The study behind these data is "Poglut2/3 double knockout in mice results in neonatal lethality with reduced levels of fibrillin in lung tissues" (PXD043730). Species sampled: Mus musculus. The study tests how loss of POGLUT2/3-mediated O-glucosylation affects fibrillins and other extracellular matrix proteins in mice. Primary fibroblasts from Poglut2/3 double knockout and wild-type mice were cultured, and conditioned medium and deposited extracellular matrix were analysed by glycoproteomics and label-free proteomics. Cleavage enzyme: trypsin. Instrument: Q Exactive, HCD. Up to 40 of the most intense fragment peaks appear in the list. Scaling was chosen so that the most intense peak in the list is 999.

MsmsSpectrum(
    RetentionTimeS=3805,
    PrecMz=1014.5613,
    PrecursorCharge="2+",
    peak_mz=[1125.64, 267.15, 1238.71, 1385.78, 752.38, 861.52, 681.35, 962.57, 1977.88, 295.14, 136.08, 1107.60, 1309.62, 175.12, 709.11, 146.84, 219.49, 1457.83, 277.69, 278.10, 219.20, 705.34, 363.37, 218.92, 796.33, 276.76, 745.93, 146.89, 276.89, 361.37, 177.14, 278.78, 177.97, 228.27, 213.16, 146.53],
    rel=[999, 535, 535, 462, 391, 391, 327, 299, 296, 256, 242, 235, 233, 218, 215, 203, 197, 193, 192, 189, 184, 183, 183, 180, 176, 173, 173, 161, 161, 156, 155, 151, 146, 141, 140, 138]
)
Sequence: VLTEEAFIYTPLLSYLR - 0.90
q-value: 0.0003; Protein: Leucine-rich repeat-containing protein 17 (Lrrc17, Q9CXD9); Protein positions: 145-161; Taxon: Mus musculus; Precursor neutral mass: 2027.108 Da; Residues whose order the peaks leave open: V1-L2, T3-A6, P11-L16
Labelled peaks:
ion	m/z
y9	1125.64
y10	1238.71
y11	1385.78
y7	861.52
y8	962.57
immonium Y	136.08
y1	175.12
b2	213.16